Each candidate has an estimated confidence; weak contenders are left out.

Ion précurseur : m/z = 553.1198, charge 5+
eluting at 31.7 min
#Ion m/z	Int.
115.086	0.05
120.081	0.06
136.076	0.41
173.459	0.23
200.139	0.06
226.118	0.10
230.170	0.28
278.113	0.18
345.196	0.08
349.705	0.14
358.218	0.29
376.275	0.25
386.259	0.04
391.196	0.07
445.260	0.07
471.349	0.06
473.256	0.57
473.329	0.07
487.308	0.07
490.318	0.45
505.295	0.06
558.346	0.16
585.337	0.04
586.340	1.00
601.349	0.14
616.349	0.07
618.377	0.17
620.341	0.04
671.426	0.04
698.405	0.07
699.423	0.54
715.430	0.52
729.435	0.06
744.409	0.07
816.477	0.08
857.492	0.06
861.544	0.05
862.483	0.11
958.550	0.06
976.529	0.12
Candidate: [TMT6plex]-DQLIYNLLK[TMT6plex]EEQTPQNK[TMT6plex] (high, 99%)
PTMs: a TMT 6/10/11-plex tag on the N-terminus, a TMT 6/10/11-plex tag on K9 and a TMT 6/10/11-plex tag on K17
Calculated monoisotopic mass: 2760.5630 Da
Precursor error: -0.1 ppm
Intensity explained: 88%
Source protein: L-lactate dehydrogenase A chain (LDHA, P00338)
Organism: Homo sapiens
Measured neutral mass: 2760.563 Da
Residues whose order the peaks leave open: L7-Q12
Labelled peaks: 376.275 is y1, 490.318 is y2, 618.377 is y3, 715.430 is y4, 358.218 is y4^2+, 816.477 is y5, 345.196 is b1, 473.256 is b2, 586.340 is b3, 699.423 is b4, 862.483 is b5, 976.529 is b6, 601.349 is y3-NH3, 698.405 is y4-NH3, 349.705 is y4-NH3^2+, 445.260 is a2, 558.346 is a3, 671.426 is a4, 226.118 is internal PQ, 278.113 is internal YN, 391.196 is internal IYN, 471.349 is internal LK[TMT6plex], 487.308 is internal K[TMT6plex]E, 616.349 is internal K[TMT6plex]EE, 729.435 is internal LK[TMT6plex]EE, 744.409 is internal K[TMT6plex]EEQ, 136.076 is immonium Y, 230.170 is whole tag

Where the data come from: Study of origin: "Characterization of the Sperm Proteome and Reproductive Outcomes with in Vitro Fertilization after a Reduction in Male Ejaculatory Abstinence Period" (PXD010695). The material is from Homo sapiens. Recorded for this sample: material: sperm from semen; clinical group: normal. Peptides were generated by digestion with trypsin. Mass spectrometer: Orbitrap Fusion. Fragmentation method: HCD.